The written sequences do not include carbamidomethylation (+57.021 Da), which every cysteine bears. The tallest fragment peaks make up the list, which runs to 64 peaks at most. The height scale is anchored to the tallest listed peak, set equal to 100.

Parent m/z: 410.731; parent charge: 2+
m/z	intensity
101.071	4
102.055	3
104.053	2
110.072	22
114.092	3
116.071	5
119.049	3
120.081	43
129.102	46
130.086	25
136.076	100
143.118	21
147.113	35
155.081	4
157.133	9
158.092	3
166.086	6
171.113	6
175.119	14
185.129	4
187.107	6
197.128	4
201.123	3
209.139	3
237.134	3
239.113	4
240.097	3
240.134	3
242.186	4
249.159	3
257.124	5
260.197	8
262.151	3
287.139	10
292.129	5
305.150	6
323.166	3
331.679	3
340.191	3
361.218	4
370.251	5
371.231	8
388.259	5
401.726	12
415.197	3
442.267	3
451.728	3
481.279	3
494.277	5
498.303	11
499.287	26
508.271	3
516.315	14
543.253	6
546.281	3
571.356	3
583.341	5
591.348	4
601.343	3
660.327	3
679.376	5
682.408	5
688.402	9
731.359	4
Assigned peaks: 101.071 [immonium Q] | 114.092 [a1] | 129.102 [y1-H2O] | 130.086 [y1-NH3] | 136.076 [immonium Y] | 147.113 [y1] | 242.186 [y2-H2O] | 257.124 [GAQ internal] | 260.197 [y2] | 287.139 [b2-H2O] | 292.129 [YGA internal] | 305.150 [b2] | 331.679 [y6-NH3^2] | 340.191 [y6^2] | 371.231 [y3-NH3] | 388.259 [y3] | 401.726 [prec-H2O^2] | 415.197 [b4-H2O] | 442.267 [y4-NH3] | 499.287 [y5-NH3] | 516.315 [y5] | 543.253 [b5-H2O] | 679.376 [y6]
Potential peptides: {"[Formyl]-LYGAQIK": "85%", "other": "15%"}
Mods: formylation on the N-terminus
Calculated monoisotopic mass: 819.4491 Da
Bonds covered: 5 of 6
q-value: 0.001
Protein: CBY1-interacting BAR domain-containing protein 2 (Cibar2, Q3V2J0)
Residues: 99-105
Protein's organism: Mus musculus
Measured neutral mass: 819.447 Da

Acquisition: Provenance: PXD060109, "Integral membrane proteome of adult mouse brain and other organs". The specimen is from Mus musculus. The sample: genotype: wild type; material: skeletal muscle; extract: integral membrane fraction (carbonate-extracted); time: adult. Digestion protease: trypsin.